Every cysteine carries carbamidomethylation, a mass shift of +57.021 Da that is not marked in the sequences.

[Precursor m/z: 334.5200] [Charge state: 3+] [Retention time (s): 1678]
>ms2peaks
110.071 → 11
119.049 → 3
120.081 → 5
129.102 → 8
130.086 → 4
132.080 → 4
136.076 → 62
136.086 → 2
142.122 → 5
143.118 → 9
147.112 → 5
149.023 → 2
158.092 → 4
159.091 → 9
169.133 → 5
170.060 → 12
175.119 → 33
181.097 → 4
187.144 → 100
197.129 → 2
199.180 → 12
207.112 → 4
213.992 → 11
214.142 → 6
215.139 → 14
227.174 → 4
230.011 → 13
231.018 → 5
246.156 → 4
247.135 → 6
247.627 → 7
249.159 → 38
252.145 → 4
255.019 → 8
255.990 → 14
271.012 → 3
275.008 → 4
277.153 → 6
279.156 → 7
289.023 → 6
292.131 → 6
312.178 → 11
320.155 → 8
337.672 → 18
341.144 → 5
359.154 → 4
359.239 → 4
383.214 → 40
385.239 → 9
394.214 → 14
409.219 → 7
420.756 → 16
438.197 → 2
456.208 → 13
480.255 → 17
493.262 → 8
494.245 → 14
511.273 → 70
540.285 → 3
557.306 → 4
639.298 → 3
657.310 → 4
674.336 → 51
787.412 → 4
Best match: TLLYQAHR
Chance of being right: 0.90
Elemental formula: C45H72N14O12
Mass error: -7.2 ppm
Bonds covered: 6 of 7
Protein match: Neutral alpha-glucosidase AB (GANAB, Q14697)
Position in protein: 713-720
Protein's organism: Homo sapiens
Measured neutral mass: 1000.538 Da
Residues the ladder does not order: T1-L2
Ions assigned: 110.071 is imm H, 136.076 is imm Y, 158.092 is y1-NH3+, 175.119 is y1+, 187.144 is a2+, 197.129 is b2-H2O+, 199.180 is int(LL-CO), 215.139 is b2+, 227.174 is int(LL), 247.627 is y4-NH3++, 249.159 is int(LY-CO), 277.153 is int(LY), 292.131 is int(YQ), 312.178 is y2+, 337.672 is y5++, 383.214 is y3+, 394.214 is y6++, 493.262 is y4-H2O+, 494.245 is y4-NH3+, 511.273 is y4+, 657.310 is y5-NH3+, 674.336 is y5+

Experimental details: Sample origin: Homo sapiens. Fragmentation | HCD.